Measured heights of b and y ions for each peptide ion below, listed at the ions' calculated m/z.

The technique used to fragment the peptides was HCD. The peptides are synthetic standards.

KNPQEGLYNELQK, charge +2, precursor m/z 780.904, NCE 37
147.113	67	y1
243.145	100	b2
275.171	67	y2
340.198	5	b3
388.255	62	y3
468.257	10	b4
517.298	38	y4
587.280	10	b10²⁺
597.299	19	b5
611.309	5	y10²⁺
631.341	71	y5
654.321	10	b6
659.836	29	y11²⁺
767.405	29	b7
794.404	86	y6
907.488	24	y7
930.468	24	b8
964.510	90	y8
1044.511	38	b9
1093.552	76	y9
1173.553	29	b10
1221.611	14	y10
1286.638	10	b11
1318.664	76	y11
1432.707	5	y12

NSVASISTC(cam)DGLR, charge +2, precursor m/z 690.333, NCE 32
175.119	19	y1
202.082	34	b2
288.203	2	y2
301.151	62	b3
345.224	42	y3
372.188	12	b4
460.251	6	y4
620.282	10	y5
721.330	20	y6
808.362	86	y7
921.446	31	y8
1008.478	73	y9
1079.515	100	y10
1178.583	15	y11

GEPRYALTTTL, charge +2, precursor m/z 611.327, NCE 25
132.102	32	y1
187.071	15	b2
233.150	89	y2
334.197	16	y3
435.245	10	y4
495.256	14	b9²⁺
518.295	31	y9²⁺
545.780	31	b10²⁺
674.326	18	b6
787.410	57	b7
888.457	57	b8
989.505	100	b9
1035.583	20	y9
1090.553	20	b10

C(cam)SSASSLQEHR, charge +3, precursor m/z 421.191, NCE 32
175.119	42	y1
248.070	15	b2
285.143	4	y4²⁺
312.178	59	y2
335.102	16	b3
341.685	11	y5²⁺
385.201	20	y6²⁺
428.717	33	y7²⁺
441.220	47	y3
464.236	12	y8²⁺
507.752	13	y9²⁺
551.268	14	y10²⁺
569.279	100	y4
682.363	25	y5
769.395	32	y6
856.427	41	y7
927.464	4	y8